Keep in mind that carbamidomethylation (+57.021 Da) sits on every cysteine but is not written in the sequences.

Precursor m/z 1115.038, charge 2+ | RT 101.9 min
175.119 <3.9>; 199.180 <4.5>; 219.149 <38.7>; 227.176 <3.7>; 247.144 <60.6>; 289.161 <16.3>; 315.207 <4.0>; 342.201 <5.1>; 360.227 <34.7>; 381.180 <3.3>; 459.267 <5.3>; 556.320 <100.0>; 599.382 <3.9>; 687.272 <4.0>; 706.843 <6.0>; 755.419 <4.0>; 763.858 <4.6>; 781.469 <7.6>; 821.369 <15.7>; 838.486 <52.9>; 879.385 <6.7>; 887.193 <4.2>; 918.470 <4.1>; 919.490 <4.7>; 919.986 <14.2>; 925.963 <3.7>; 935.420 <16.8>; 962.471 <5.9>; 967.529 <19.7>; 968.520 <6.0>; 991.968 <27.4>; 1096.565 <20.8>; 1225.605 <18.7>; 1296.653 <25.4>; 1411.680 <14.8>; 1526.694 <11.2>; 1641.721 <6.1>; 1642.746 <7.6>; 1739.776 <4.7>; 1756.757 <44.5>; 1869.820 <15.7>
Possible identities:
1. FVLLDDDDAEEEGPKPGLGGR - firm
Modified residues: none
Calculated mass: 2228.0597 Da
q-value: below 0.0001
Source protein: Ribosome quality control complex subunit TCF25 (Tcf25, Q8R3L2)
Protein's organism: Mus musculus
Observed mass: 2228.061 Da
Residues whose order the peaks leave open: F1-V2, P14-K15, G17-L18
Explained peaks:
175.119 <3.9> y1; 199.180 <4.5> int(LL-CO); 219.149 <38.7> a2; 227.176 <3.7> int(LL); 247.144 <60.6> b2; 289.161 <16.3> y3; 315.207 <4.0> n/a; 342.201 <5.1> int(LLD); 360.227 <34.7> b3; 381.180 <3.3> n/a; 459.267 <5.3> y5; 556.320 <100.0> y6; 599.382 <3.9> n/a; 687.272 <4.0> n/a; 706.843 <6.0> n/a; 755.419 <4.0> n/a; 763.858 <4.6> y15++; 781.469 <7.6> y8; 821.369 <15.7> y16++; 838.486 <52.9> y9; 879.385 <6.7> n/a; 887.193 <4.2> n/a; 918.470 <4.1> n/a; 919.490 <4.7> n/a; 919.986 <14.2> n/a; 925.963 <3.7> n/a; 935.420 <16.8> y18++; 962.471 <5.9> n/a; 967.529 <19.7> y10; 968.520 <6.0> n/a; 991.968 <27.4> y19++; 1096.565 <20.8> y11; 1225.605 <18.7> y12; 1296.653 <25.4> y13; 1411.680 <14.8> y14; 1526.694 <11.2> y15; 1641.721 <6.1> y16; 1642.746 <7.6> n/a; 1739.776 <4.7> n/a; 1756.757 <44.5> y17; 1869.820 <15.7> y18

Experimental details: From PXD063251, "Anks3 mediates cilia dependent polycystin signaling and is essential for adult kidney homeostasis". The biological source of the sample is Mus musculus. Sample conditions: strain: Pkd1 flox/flox; Pax8rtTA; TetOCre; material: primary kidney cell culture; extract: anti-Anks3 immunoprecipitate, 75 kDa gel band. Digested with trypsin. The instrument was Q Exactive Plus.